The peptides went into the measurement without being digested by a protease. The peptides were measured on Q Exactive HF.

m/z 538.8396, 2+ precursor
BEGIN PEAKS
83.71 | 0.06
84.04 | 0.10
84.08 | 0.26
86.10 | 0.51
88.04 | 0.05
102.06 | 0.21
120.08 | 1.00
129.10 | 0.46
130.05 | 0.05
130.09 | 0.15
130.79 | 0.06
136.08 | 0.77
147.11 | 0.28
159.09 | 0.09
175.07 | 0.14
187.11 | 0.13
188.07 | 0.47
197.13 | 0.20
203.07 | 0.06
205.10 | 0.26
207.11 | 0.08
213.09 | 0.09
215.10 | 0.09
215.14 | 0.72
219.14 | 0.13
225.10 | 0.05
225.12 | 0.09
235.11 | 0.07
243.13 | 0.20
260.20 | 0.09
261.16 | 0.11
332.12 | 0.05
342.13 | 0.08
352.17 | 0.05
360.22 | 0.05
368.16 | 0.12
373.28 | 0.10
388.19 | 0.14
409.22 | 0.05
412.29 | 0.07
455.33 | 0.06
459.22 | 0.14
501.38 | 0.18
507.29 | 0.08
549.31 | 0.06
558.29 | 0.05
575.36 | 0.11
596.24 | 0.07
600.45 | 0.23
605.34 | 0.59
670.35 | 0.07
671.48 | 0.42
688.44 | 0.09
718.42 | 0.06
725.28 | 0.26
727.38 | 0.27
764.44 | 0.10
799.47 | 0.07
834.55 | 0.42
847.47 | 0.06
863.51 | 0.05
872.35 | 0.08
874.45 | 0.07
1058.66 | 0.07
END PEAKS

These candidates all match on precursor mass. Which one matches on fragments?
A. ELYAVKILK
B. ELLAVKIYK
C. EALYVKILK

ELYAVKILK, option A. b and y ions matched: 8 for A, 3 for B and 5 for C.

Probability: 99%
Labelled peaks: [(147.11, "y1"), (260.20, "y2"), (373.28, "y3"), (501.38, "y4"), (600.45, "y5"), (671.48, "y6"), (834.55, "y7"), (243.13, "b2"), (129.10, "y1-H2O"), (130.09, "y1-NH3"), (225.12, "b2-H2O"), (388.19, "b3-H2O"), (459.22, "b4-H2O"), (558.29, "b5-H2O"), (799.47, "b7-H2O"), (102.06, "a1"), (215.14, "a2"), (207.11, "YA-CO internal"), (235.11, "YA internal"), (412.29, "AVKI internal"), (84.04, "Imm-E-H2O"), (84.08, "Imm-K-NH3"), (86.10, "Imm-L/I"), (136.08, "Imm-Y")]